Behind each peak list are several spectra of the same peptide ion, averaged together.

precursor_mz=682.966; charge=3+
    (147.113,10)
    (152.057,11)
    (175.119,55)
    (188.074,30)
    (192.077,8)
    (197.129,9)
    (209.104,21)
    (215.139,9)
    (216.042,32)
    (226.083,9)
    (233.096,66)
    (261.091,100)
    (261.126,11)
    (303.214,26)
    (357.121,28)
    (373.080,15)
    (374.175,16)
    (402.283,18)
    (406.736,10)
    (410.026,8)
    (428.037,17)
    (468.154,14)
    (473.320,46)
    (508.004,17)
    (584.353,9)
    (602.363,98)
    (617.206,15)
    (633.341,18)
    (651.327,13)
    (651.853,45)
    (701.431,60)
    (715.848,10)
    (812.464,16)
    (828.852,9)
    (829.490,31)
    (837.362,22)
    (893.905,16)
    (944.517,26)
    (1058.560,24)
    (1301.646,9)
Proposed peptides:
- MEIY[Phospho]ENENDQVEAVKR 99%
Modified residues: phosphorylation on Y4
Calculated monoisotopic mass: 2045.8765 Da
Explained intensity: 76%
Protein match: Ancillary SecYEG translocon subunit (yfgM, P76576)
Residues: 1-16
Taxon: Escherichia coli
Assignments:
    (147.113,10) [?]
    (152.057,11) [?]
    (175.119,55) [y1]
    (188.074,30) [?]
    (192.077,8) [?]
    (197.129,9) [?]
    (209.104,21) [?]
    (215.139,9) [?]
    (216.042,32) [immonium Y(ph)]
    (226.083,9) [?]
    (233.096,66) [a2]
    (261.091,100) [b2]
    (261.126,11) [?]
    (303.214,26) [y2]
    (357.121,28) [IY[Phospho] internal]
    (373.080,15) [Y[Phospho]E internal]
    (374.175,16) [b3]
    (402.283,18) [y3]
    (406.736,10) [y7-NH3 2+]
    (410.026,8) [?]
    (428.037,17) [?]
    (468.154,14) [?]
    (473.320,46) [y4]
    (508.004,17) [?]
    (584.353,9) [y5-H2O]
    (602.363,98) [y5]
    (617.206,15) [b4]
    (633.341,18) [?]
    (651.327,13) [y11 2+]
    (651.853,45) [?]
    (701.431,60) [y6]
    (715.848,10) [y12 2+]
    (812.464,16) [y7-NH3]
    (828.852,9) [y13-NH3 2+]
    (829.490,31) [y7]
    (837.362,22) [y13 2+]
    (893.905,16) [y14 2+]
    (944.517,26) [y8]
    (1058.560,24) [y9]
    (1301.646,9) [y11]

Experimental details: The biological source of the sample is Escherichia coli. MS/MS fragmentation: HCD.